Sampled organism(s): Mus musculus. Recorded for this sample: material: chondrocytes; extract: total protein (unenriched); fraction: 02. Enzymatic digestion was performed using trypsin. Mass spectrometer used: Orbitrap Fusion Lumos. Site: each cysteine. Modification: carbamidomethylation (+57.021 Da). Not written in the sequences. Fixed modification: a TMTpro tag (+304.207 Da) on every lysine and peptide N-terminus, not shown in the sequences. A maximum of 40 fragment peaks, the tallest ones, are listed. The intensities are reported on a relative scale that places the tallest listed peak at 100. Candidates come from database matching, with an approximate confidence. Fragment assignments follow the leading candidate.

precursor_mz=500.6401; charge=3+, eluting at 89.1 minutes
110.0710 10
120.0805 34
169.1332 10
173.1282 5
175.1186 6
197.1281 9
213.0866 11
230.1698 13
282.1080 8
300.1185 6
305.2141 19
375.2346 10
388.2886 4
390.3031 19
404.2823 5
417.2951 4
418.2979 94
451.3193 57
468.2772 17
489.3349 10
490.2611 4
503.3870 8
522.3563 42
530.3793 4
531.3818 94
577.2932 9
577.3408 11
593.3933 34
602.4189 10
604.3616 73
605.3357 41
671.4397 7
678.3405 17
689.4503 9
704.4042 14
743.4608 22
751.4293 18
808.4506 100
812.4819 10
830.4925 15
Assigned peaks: 451.3193 [y1]; 522.3563 [y2]; 593.3933 [y3]; 418.2979 [b1]; 489.3349 [b2]; 604.3616 [b3]; 751.4293 [b4]; 808.4506 [b5]; 390.3031 [a1]; 120.0805 [imm(F)]; 305.2141 [whole tag]
Likeliest peptide: LADFGVAAK
Reliability: 0.99
Molecular formula: C57[13C]14H116N12[15N]4O18
Theoretical neutral mass: 1498.9005 Da
Matched intensity: 56%
Bond coverage: 8 of 8
From protein: Mitogen-activated protein kinase kinase kinase kinase 5 (Map4k5, Q8BPM2)
Taxon: Mus musculus
Precursor neutral mass: 1498.898 Da
Residues the ladder does not order: none
Likely co-fragmented peptide: LIASMTSDSLR (3+, m/z 499.95): 175.1186 [y1]; 375.2346 [y3]; 490.2611 [y4]; 531.3818 [b2]; 577.2932 [y5]; 602.4189 [b3]; 678.3405 [y6]; 689.4503 [b4]